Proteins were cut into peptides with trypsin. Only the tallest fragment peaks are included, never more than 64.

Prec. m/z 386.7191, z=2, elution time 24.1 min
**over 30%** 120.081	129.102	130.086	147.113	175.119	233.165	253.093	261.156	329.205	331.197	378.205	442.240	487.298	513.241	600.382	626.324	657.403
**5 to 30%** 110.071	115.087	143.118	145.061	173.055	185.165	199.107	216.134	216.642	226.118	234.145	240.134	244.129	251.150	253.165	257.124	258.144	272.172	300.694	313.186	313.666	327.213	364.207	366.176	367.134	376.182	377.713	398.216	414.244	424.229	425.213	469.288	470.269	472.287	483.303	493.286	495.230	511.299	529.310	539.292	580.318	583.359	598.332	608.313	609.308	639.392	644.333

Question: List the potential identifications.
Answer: N[Deamidated]GLRPSK (high, 99%)

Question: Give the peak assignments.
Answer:
129.10  y1-H2O
329.21  y6^2
147.11  y1
130.09  y1-NH3
657.40  y6
626.32  b6
487.30  y4
442.24  b4
331.20  y3
600.38  y5
378.21  precursor-NH3^2
145.06  a2
377.71  precursor-H2O^2
608.31  b6-H2O
234.15  y2
511.30  a5
327.21  int(GLR)
313.67  b6^2
173.06  b2
469.29  y4-H2O
470.27  y4-NH3
598.33  a6
424.23  b4-H2O
313.19  y3-H2O
300.69  y5^2
425.21  b4-NH3
639.39  y6-H2O
539.29  b5
216.13  y2-H2O
414.24  a4
583.36  y5-NH3
258.14  a3

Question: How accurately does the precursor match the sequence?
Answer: Computed m/z 386.7192, giving -0.3 ppm error.

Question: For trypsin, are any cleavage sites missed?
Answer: It has none.

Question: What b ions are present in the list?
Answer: b2, b4, b5 and b6.